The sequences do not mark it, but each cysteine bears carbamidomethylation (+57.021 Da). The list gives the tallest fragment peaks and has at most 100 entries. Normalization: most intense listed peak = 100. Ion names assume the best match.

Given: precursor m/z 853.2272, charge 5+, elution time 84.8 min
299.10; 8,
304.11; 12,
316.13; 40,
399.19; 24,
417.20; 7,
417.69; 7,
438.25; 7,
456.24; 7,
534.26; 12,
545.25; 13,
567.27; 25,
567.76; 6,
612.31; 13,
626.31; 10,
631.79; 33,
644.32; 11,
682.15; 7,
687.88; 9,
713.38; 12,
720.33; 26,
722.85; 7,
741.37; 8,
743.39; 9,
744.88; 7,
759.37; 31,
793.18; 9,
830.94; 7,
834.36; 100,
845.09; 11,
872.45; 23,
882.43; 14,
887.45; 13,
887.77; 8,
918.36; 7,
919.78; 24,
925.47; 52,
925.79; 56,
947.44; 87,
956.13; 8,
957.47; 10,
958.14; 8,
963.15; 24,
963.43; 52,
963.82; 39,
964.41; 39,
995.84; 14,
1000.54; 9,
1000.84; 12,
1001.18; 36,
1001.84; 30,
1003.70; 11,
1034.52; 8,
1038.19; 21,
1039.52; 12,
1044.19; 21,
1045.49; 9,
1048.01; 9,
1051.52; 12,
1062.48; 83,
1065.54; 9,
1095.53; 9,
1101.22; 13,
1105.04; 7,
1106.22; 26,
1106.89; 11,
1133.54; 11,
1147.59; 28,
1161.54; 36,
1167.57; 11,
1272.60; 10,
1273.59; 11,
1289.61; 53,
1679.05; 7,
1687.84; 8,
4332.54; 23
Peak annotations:
ion	m/z
y4	438.25
y6	612.31
y7	759.37
y8	872.45
y9	1000.54
y10	1147.59
y23^3	887.45
y24^3	925.47
y25^3	963.15
y26^3	1000.84
b8	834.36
b8^2	417.69
b9	947.44
b10	1133.54
b10^2	567.27
b11^2	631.79
b13^2	744.88
y7-H2O	741.37
y26^3 13C	1001.18
First choice: SM[+15.9949]GGKEDLIWELLNQAQEHFGKDKSKEFQLFSSPHGK
Confidence: 90%
Modified residues: oxidation on M2
Formula: C190H289N51O59S
Theoretical neutral mass: 4261.0902 Da
Explained intensity: 35%
Species: Homo sapiens

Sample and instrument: The sample comes from Homo sapiens. Urine samples processed on a 96-well MStern blot plate were analysed by proteomics to discover urinary biomarkers of ovarian cyst. Sample conditions: material: urine; method: MStern blot, Q Exactive, 75 min gradient, DDA. For digestion, trypsin was used. Tandem mass spectra were obtained by HCD.